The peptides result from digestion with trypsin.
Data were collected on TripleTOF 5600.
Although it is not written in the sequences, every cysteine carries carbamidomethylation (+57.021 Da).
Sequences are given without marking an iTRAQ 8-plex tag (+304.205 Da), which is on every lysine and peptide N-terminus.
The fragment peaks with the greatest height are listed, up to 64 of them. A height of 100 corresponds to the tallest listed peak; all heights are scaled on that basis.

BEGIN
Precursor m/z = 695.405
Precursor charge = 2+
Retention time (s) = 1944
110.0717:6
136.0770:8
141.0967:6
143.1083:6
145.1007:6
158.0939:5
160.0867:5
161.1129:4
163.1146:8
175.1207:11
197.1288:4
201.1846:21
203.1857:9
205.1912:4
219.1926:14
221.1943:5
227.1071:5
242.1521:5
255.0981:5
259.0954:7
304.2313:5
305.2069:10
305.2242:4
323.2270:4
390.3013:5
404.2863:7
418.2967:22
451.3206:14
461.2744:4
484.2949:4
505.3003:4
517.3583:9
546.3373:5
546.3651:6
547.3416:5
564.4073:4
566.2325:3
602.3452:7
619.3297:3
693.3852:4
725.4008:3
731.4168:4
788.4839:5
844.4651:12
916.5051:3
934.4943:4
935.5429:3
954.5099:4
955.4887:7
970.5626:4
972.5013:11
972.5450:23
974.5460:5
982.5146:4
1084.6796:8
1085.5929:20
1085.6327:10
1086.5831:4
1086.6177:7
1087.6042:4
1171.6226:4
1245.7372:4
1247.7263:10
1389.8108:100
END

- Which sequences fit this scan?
  1) IQIELQWR - probable, 90%

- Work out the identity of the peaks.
  158.0939,y1-NH3
175.1207,y1
390.3013,a1
418.2967,b1
546.3651,b2
602.3452,y4
788.4839,b4
844.4651,y6
954.5099,y7-H2O
955.4887,y7-NH3
972.5450,y7

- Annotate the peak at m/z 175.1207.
  m/z 175.1207: y1, the last residue (R), charge 1+.

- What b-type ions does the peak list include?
  b1, b2 and b4.

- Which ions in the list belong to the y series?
  y1, y4, y6 and y7.